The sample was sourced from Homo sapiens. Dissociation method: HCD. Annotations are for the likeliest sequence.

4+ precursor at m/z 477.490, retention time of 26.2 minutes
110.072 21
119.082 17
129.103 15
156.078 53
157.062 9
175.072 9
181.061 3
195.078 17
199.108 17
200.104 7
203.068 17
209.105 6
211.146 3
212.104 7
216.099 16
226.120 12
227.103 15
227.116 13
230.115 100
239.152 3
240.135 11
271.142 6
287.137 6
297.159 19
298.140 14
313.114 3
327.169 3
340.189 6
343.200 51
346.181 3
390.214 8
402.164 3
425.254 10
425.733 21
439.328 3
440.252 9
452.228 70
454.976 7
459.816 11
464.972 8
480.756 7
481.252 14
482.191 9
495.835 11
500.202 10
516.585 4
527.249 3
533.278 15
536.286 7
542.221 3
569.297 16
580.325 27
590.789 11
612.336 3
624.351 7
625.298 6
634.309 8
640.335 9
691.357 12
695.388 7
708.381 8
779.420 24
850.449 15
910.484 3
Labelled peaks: y1 (156.078); y2 (227.116); y4 (452.228); y5 (580.325); y6 (708.381); y7 (779.420); y7++ (390.214); y8++ (425.733); y10++ (533.278); y11++ (590.789); y12++ (634.309); b2 (230.115); b3 (343.200); b4 (440.252); b5 (569.297); b6 (640.335); y2-H2O (209.105); y6-NH3 (691.357); y6-NH3++ (346.181); y9-NH3++ (481.252); y12-H2O++ (625.298); b2-H2O (212.104); a6 (612.336); int SD-CO (175.072); int PE-CO (199.108); int QA (200.104); int SD (203.068); int IP (211.146); int SQ (216.099); int PQ (226.120); int PE (227.103); int QAA (271.142); int SQA (287.137); int PQA (297.159); int PEA (298.140); int IPE (340.189); int DSQA (402.164); int AQKP (425.254); int PEASD (500.202); H immonium (110.072)
Assignment: TQIPEASDSQAAQKPQAH
ID confidence: 99%
Matched intensity: 79%
Protein match: Putative uncharacterized protein ZNF436-AS1 (ZNF436-AS1, Q8NC38)
Protein positions: 93-110
Residues the ladder does not order: T1-Q2, S9-Q10, P15-Q16